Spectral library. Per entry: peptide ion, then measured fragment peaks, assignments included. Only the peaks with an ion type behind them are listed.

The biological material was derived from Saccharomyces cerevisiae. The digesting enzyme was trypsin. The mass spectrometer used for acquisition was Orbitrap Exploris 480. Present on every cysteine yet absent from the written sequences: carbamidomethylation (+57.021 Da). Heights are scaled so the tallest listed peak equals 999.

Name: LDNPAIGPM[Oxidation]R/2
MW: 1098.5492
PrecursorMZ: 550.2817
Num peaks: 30
141.103 66 internal-PA-CO
169.098 180 internal-PA
175.120 109 y1+
201.123 217 a2+
212.104 155 internal-NP
229.118 409 b2+
230.078 93 internal-DN
282.183 90 internal-PAI
283.140 87 internal-NPA
343.160 246 b3+
355.208 65 y3-CH4SO+
379.206 517 y7++
412.231 548 y4-CH4SO+
419.203 348 y3+
423.189 61 b4-NH3+
436.226 71 y8++
440.216 51 b4+
476.228 999 y4+
494.225 138 b5-NH3+
511.253 61 b5+
525.314 381 y5-CH4SO+
589.314 530 y5+
596.352 234 y6-CH4SO+
660.354 323 y6+
693.405 952 y7-CH4SO+
757.402 833 y7+
807.446 174 y8-CH4SO+
871.455 123 y8+
922.479 180 y9-CH4SO+
986.477 118 y9+
Estimated confidence: 0.99

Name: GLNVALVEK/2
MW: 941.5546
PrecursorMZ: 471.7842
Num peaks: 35
102.055 16 imm. E
129.102 97 y1-H2O+
130.086 52 y1-NH3+
143.118 999 a2+
147.113 113 y1+
157.133 20 internal-AL-CO
171.113 274 b2+
185.128 70 internal-AL
185.164 17 internal-LV-CO
186.124 171 internal-NV-CO
200.140 13 internal-LN-CO
201.123 26 internal-VE-CO
213.160 15 internal-LV
214.119 97 internal-NV
228.135 35 internal-LN
229.119 34 internal-VE
257.160 24 a3+
258.145 127 y2-H2O+
268.129 25 b3-NH3+
276.155 177 y2+
284.198 92 internal-VAL
285.156 303 b3+
356.228 20 a4+
375.223 171 y3+
383.263 13 internal-VALV
384.221 26 b4+
398.240 138 internal-LNVA
413.239 28 internal-ALVE
455.261 12 b5+
462.784 13 parent-H2O++
488.308 160 y4+
559.345 441 y5+
658.414 218 y6+
755.428 122 y7-NH3+
772.456 420 y7+
Estimated confidence: 0.99

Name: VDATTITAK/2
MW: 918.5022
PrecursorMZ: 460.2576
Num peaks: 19
129.102 509 y1-H2O+
130.086 108 y1-NH3+
147.113 331 y1+
187.108 493 a2+
187.145 89 internal-TI-CO
200.141 96 y2-H2O+
201.124 99 y2-NH3+
215.103 656 b2+
215.140 98 internal-TI
218.149 126 y2+
286.140 62 b3+
319.198 424 y3+
432.282 191 y4+
533.330 234 y5+
634.379 340 y6+
687.401 113 y7-H2O+
705.413 944 y7+
802.430 195 y8-H2O+
820.442 999 y8+
Estimated confidence: 0.99

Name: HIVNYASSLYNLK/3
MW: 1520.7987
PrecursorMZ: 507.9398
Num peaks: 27
110.071 214 imm. H
129.102 223 y1-H2O+
130.086 43 y1-NH3+
136.076 999 imm. Y
147.077 33 internal-SS-CO
147.113 122 y1+
159.077 41 internal-AS
173.129 54 internal-SL-CO
175.072 77 internal-SS
201.124 50 internal-SL
223.155 142 a2+
251.149 187 b2+
260.198 65 y2+
278.115 95 internal-NY
350.220 83 b3+
374.239 80 y3+
391.199 42 internal-LYN
436.264 43 a4+
447.236 37 b4-NH3+
464.263 379 b4+
537.299 215 y4+
599.329 78 a5+
627.325 376 b5+
650.387 82 y5+
737.425 74 y6+
824.450 235 y7+
877.468 32 y8-H2O+
Estimated confidence: 0.99

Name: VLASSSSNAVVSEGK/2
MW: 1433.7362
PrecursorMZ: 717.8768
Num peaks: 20
159.077 77 internal-AS
185.129 92 internal-LA
185.165 999 a2+
204.134 155 y2+
213.160 910 b2+
284.198 201 b3+
333.178 56 y3+
371.227 63 b4+
420.207 399 y4+
519.278 369 y5+
618.340 237 y6+
689.385 149 y7+
803.421 126 y8+
890.454 292 y9+
977.481 353 y10+
1064.510 361 y11+
1151.557 664 y12+
1204.567 74 y13-H2O+
1222.598 884 y13+
1335.659 64 y14+
Estimated confidence: 0.99